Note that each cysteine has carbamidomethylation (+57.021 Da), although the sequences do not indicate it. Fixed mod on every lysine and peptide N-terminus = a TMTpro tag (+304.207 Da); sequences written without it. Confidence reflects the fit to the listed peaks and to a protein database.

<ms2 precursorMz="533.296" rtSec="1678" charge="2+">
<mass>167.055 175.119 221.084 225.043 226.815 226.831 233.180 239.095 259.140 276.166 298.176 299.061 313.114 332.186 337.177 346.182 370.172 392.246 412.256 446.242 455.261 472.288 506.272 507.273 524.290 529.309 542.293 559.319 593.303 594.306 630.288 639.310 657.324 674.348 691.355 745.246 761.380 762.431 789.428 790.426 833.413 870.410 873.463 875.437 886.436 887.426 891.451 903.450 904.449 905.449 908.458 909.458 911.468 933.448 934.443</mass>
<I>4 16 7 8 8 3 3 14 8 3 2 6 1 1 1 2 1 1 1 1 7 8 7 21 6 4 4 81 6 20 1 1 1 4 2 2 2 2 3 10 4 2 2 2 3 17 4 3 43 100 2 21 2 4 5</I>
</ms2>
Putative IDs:
- SDSPVTR (99%)
Mods: only the fixed ones
Molecular formula: C38[13C]7H77N11[15N]2O16
Calculated monoisotopic mass: 1064.5787 Da
Intensity explained: 40%
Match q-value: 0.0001
Ions assigned: 175.119 is y(1), 259.140 is y(2)-NH3, 276.166 is y(2), 298.176 is internal-PVT, 392.246 is b(1), 455.261 is y(4)-NH3, 472.288 is y(4), 507.273 is b(2), 524.290 is p-H2O++, 542.293 is y(5)-NH3, 559.319 is y(5), 594.306 is b(3), 657.324 is y(6)-NH3, 674.348 is y(6), 691.355 is b(4), 762.431 is a(5), 790.426 is b(5), 873.463 is b(6)-H2O

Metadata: The protease here was trypsin. The instrument used was Orbitrap Fusion Lumos.